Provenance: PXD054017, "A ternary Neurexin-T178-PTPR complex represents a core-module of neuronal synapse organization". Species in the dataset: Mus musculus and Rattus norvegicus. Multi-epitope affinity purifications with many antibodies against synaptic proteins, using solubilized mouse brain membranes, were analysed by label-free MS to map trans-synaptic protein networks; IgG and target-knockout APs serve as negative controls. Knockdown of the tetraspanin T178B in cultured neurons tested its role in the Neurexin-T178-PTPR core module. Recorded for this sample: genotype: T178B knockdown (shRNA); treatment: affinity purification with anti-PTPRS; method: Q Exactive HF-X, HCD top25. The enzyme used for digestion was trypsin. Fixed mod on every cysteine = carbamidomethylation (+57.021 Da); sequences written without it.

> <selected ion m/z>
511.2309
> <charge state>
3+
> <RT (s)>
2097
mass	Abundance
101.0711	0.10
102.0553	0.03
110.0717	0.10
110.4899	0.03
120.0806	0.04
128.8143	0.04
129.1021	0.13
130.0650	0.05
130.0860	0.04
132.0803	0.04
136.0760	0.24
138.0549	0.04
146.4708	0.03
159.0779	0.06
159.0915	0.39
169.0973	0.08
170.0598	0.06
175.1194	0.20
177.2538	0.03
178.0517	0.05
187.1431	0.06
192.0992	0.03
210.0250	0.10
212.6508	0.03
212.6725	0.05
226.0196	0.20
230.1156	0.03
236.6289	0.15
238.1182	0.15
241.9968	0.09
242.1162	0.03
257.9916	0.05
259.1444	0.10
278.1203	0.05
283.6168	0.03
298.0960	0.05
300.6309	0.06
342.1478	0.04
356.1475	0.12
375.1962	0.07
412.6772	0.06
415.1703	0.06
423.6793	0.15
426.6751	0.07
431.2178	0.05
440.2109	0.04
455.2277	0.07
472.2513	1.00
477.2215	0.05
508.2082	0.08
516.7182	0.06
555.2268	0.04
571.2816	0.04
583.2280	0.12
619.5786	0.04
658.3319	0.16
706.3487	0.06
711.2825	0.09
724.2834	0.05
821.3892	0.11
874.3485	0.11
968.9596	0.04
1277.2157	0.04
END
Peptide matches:
1. [Formyl]-EKCHQYWPAER 65%
2. EK[Formyl]CHQYWPAER 10%
Neutral mass: 1530.671 Da
Interpreted peaks, assuming the first:
ion	m/z
y4	472.2513
imm(W)	159.0915
imm(Y)	136.0760
y1	175.1194
y5	658.3319
y4++	236.6289
b4	583.2280
b5++	356.1475
y6	821.3892
b6	874.3485
imm(H)	110.0717
imm(Q)	101.0711
b5	711.2825
internal PA	169.0973
y4-NH3	455.2277
y3	375.1962
internal CH	298.0960
imm(E)	102.0553